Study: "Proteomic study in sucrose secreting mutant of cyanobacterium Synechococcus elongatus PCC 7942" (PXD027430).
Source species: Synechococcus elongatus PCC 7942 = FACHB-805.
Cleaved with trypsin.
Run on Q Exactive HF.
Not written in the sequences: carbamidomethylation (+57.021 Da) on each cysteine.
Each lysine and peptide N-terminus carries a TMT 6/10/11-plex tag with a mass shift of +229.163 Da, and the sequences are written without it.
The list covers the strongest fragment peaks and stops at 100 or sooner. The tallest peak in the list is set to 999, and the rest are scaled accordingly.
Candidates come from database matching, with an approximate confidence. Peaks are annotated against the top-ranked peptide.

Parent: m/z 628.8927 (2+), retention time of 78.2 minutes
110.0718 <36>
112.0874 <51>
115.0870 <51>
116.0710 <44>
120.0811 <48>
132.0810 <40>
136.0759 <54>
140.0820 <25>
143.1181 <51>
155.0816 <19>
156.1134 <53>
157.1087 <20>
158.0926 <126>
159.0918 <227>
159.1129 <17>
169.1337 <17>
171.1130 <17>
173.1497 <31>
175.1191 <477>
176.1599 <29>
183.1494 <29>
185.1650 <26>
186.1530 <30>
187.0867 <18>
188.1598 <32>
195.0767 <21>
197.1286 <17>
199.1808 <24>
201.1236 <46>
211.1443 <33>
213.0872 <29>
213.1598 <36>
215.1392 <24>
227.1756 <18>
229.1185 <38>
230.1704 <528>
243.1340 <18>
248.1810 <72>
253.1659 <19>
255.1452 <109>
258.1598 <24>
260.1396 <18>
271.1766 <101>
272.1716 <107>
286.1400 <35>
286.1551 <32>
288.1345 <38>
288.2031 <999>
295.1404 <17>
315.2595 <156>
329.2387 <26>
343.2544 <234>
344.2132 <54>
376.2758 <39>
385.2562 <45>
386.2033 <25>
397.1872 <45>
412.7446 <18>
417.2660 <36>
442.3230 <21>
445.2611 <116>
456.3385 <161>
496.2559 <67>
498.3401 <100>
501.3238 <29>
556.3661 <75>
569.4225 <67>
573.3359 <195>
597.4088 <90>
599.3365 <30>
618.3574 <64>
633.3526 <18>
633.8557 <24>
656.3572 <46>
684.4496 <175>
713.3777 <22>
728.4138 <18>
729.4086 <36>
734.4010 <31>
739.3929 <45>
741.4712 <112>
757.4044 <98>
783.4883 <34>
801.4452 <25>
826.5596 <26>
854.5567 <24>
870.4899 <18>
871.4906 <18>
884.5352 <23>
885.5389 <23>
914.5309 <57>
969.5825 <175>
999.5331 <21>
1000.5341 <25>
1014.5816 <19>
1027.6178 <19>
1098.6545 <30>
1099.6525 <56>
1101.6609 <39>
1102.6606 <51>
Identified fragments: 175.1191 is y1 +R, 288.2031 is y2 +I, 573.3359 is y5 +GID, 801.4452 is y7 +ID, 914.5309 is y8 +L, 343.2544 is b1 +I, 456.3385 is b2 +L, 569.4225 is b3 +I, 684.4496 is b4 +D, 741.4712 is b5 +G, 854.5567 is b6 +I, 969.5825 is b7 +D, 157.1087 is y1-H2O, 158.0926 is y1-NH3, 271.1766 is y2-NH3, 386.2033 is y3-NH3, 315.2595 is a1, 826.5596 is a6, 143.1181 is GI-CO internal, 171.1130 is GI internal, 199.1808 is LI-CO internal, 201.1236 is ID-CO internal, 227.1756 is LI internal, 229.1185 is ID internal, 286.1400 is IDG internal, 112.0874 is R-NH3 immonium, 230.1704 is tag ion
Candidate peptides:
- ILIDGIDIR	50%
- ILLDGIDLR	50%
These differ only by I and L, which have the same mass.
Measured neutral mass: 1255.771 Da